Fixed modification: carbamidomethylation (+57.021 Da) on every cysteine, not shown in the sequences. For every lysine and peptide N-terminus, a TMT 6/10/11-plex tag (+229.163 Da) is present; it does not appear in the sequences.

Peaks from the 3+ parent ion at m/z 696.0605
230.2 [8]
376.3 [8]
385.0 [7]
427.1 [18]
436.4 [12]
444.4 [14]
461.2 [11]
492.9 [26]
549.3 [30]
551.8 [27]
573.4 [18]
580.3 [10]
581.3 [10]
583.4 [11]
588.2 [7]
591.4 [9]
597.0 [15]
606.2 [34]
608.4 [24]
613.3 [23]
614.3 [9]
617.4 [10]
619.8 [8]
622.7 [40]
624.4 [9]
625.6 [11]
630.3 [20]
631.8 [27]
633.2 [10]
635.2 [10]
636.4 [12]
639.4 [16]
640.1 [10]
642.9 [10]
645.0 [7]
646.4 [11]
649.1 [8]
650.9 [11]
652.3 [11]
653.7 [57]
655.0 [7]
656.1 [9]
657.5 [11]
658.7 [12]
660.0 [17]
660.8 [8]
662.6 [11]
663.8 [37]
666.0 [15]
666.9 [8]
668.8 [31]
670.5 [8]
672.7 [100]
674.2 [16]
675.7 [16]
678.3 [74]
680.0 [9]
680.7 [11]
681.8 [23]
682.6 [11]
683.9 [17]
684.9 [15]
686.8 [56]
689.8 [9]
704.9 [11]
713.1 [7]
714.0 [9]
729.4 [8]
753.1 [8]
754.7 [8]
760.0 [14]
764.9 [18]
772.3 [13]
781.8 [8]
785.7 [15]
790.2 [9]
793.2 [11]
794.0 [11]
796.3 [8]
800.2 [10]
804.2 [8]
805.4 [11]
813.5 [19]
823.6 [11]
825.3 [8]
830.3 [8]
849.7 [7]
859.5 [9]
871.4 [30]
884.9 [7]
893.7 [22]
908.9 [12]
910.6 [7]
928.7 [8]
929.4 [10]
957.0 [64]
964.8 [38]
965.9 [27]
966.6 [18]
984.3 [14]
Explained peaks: 444.4 [y3], 461.2 [b2], 549.3 [b8^2], 551.8 [y9^2], 573.4 [y4], 608.4 [y10^2], 622.7 [b9^2], 630.3 [y5], 672.7 [y11^2], 729.4 [y6], 764.9 [y13^2], 871.4 [b6], 893.7 [y15^2], 957.0 [b15^2]
Putative peptide: ACPPSELLFLVGEIRR, very strong, 99%
Error: -0.5 ppm | Protein match: Uroporphyrinogen-III synthase (HEM4, P06174) | Organism: Saccharomyces cerevisiae | Residues whose order the peaks leave open: P4-S5, I14-R15

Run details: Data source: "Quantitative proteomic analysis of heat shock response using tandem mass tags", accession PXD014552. Taxon: Saccharomyces cerevisiae. Sample conditions: run type: fraction series; method: TMT 2-plex, multinotch SPS-MS3, Orbitrap Fusion; fraction: super-fraction 12. Low-resolution MS/MS; allow 0.5 m/z on fragment masses.